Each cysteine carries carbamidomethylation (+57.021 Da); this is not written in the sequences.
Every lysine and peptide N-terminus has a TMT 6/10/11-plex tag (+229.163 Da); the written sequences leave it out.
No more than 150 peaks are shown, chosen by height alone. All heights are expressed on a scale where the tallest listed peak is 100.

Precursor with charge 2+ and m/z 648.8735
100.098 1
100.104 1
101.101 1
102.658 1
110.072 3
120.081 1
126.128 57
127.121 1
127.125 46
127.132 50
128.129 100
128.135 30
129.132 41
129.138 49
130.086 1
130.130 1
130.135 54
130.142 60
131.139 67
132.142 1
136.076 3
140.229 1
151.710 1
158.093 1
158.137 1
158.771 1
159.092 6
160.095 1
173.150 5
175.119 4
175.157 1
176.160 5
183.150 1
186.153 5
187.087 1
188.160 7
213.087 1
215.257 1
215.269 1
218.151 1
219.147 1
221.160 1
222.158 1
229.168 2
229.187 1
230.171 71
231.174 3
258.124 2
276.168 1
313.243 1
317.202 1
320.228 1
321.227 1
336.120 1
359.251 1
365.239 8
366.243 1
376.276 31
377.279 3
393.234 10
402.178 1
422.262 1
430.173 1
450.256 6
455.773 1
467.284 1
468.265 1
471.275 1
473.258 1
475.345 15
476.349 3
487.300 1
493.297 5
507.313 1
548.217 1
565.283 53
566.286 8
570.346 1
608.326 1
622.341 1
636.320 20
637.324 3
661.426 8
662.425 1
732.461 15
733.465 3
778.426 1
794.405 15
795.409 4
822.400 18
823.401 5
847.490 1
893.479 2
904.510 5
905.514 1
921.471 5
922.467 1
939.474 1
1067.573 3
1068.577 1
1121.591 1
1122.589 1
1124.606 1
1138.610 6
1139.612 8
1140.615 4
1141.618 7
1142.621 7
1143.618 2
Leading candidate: YGDAWVK
Confidence in the match: almost certain
Other candidates: -
Modified residues: only the fixed ones
Precursor mass error: +3.5 ppm
Matched intensity: 89%
Cleavages seen: 6 of 6
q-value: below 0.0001
Source protein: Acetyl-coenzyme A synthetase 2-like, mitochondrial (Acss1, Q99NB1)
Protein positions: 390-396
Stretches of unproven order: none
Explained peaks: reporter 128.129, tag ion 230.171, reporter 131.139, reporter 130.142, reporter 126.128, reporter 130.135, b3 565.283, reporter 127.132, reporter 129.138, reporter 127.125, reporter 129.132, y1 376.276, reporter 128.135, b4 636.320, b5 822.400, y2 475.345, a5 794.405, y4 732.461, b1 393.234, a1 365.239, b3 M+1 566.286, y3 661.426, imm W 159.092, b2 450.256, b6 921.471, b5 M+1 823.401, y6 904.510, a5 M+1 795.409, b4 M+1 637.324, y1 M+1 377.279, y4 M+1 733.465, tag ion M+1 231.174, y2 M+1 476.349, imm Y 136.076, int(AW) 258.124, a6 893.479, reporter 130.130, y3 M+1 662.425, int(GDAW) 430.173, a4 608.326, y6 M+1 905.514, y5 847.490, reporter 127.121, y1-NH3 359.251, b6 M+1 922.467, reporter M+1 132.142, a1 M+1 366.243, a2 422.262, imm W M+1 160.095

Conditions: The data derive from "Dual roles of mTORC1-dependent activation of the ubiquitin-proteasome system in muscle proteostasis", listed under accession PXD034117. Species of origin: Mus musculus. Conditions of this sample: material: skeletal muscle. The digestion used trypsin. MS/MS acquired on Q Exactive HF.